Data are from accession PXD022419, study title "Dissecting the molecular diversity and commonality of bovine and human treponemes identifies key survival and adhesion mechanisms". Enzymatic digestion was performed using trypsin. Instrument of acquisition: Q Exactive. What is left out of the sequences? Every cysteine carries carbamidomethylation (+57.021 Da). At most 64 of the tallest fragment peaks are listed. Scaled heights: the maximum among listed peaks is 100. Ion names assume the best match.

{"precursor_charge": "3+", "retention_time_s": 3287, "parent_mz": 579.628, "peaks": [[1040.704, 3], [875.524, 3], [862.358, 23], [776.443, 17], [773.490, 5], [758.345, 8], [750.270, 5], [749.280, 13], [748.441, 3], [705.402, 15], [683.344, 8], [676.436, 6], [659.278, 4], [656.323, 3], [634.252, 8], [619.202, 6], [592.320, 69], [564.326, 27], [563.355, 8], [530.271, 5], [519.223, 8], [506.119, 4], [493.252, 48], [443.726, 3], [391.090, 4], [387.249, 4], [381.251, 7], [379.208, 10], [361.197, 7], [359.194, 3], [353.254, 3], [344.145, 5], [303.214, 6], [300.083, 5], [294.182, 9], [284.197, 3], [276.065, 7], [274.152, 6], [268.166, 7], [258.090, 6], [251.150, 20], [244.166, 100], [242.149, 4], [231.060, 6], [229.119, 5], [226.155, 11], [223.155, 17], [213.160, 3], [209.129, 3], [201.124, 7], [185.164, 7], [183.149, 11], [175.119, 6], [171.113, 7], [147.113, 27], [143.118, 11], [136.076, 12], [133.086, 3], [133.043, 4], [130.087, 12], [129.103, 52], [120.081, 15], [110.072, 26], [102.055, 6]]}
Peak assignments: 147.113: y1 +K, 244.166: y2 +P, 359.194: y3 +D, 519.223: y4 +C, 634.252: y5 +D, 749.280: y6 +D, 862.358: y7 +L, 251.150: b2 +HI, 379.208: b3 +Q, 493.252: b4 +N, 592.320: b5 +V, 705.402: b6 +L, 776.443: b7 +A, 875.524: b8 +V, 129.103: y1-H2O, 130.087: y1-NH3, 226.155: y2-H2O, 361.197: b3-H2O, 223.155: a2, 564.326: a5, 143.118: internal-AV-CO, 171.113: internal-AV, 185.164: internal-VL-CO, 201.124: internal-LD-CO, 213.160: internal-VL, 229.119: internal-LD, 231.060: internal-DD, 242.149: internal-IQ, 276.065: internal-DC, 284.197: internal-VLA, 344.145: internal-LDD, 391.090: internal-DDC, 506.119: internal-DDCD, 110.072: immonium H, 133.043: immonium C(cam)
Matches: {"HIQNVLAVLDDCDPK": "near certain, 99%"}
Modifications: only the fixed ones
Monoisotopic mass: 1735.8563 Da
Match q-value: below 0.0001
Protein: Uncharacterized protein (FUT82_10540, A0A0B7GX27)
Residues: 23-37
Observed mass: 1735.862 Da
Order not shown by the fragments: H1-I2